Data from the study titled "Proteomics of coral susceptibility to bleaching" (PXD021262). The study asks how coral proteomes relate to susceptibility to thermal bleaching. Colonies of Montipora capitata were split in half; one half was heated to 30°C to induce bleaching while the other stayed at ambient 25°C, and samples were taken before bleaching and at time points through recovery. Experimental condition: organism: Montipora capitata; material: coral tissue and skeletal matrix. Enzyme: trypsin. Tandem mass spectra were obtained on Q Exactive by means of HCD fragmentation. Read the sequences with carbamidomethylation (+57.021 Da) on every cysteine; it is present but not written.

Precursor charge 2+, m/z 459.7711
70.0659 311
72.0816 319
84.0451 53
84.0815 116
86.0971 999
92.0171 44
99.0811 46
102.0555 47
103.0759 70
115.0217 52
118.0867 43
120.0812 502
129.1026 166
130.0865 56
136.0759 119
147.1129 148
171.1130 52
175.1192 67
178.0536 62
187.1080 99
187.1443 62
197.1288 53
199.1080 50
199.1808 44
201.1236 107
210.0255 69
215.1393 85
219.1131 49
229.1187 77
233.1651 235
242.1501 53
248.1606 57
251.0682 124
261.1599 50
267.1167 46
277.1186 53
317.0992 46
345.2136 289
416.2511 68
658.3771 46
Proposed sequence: LFELAPTK
P(correct): 98%
Formula: C44H71N9O12; Monoisotopic mass: 917.5222 Da; Error: +5.9 ppm; Matched intensity: 66%; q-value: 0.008; Stretches of unproven order: L1-F2, E3-L4
Fragment ions: y1 +K = 147.11, y2 +T = 248.16, y3 +P = 345.21, y4 +A = 416.25, y6 +EL = 658.38, b2 +LF = 261.16, y1-H2O = 129.10, y1-NH3 = 130.09, a2 = 233.17, PT-CO internal = 171.11, PT internal = 199.11, FE internal = 277.12, immonium P = 70.07, immonium E-H2O = 84.05, immonium K-NH3 = 84.08, immonium L/I = 86.10, immonium E = 102.06, immonium F = 120.08